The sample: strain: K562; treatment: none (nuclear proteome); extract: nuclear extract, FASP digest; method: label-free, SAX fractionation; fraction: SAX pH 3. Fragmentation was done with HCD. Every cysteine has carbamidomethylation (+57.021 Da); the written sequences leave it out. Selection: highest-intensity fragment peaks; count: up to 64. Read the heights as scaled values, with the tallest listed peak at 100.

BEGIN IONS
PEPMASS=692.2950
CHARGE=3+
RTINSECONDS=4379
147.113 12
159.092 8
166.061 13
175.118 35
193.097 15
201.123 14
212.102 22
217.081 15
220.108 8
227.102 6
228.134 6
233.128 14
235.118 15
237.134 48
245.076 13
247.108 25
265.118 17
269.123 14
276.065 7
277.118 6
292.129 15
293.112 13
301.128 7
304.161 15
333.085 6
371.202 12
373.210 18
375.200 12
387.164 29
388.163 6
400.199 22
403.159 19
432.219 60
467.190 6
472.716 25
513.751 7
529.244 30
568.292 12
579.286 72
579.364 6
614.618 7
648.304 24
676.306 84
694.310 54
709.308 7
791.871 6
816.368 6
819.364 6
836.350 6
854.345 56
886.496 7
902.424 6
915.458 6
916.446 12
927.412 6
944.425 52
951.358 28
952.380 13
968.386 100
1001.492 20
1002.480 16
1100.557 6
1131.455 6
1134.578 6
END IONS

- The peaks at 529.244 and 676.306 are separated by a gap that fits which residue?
  The difference is 147.062, which corresponds to phenylalanine (F), residue mass 147.068.

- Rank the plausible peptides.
  VHYEFPNGYNCDFGAER
How sure: high
Also possible: none close

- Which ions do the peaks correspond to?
  175.118: y1, 304.161: y2, 375.200: y3, 432.219: y4, 579.286: y5, 694.310: y6, 854.345: y7, 968.386: y8, 1131.455: y9, 237.134: b2, 400.199: b3, 529.244: b4, 676.306: b5, 944.425: b8, 472.716: b8^2, 951.358: y8-17, 212.102: internal PN, 265.118: internal YE-28, 269.123: internal PNG, 276.065: internal CD, 277.118: internal EF, 293.112: internal YE, 301.128: internal HY

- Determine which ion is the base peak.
  m/z 968.386 represents y8, namely the last 8 residues (NCDFGAER), charge 1+.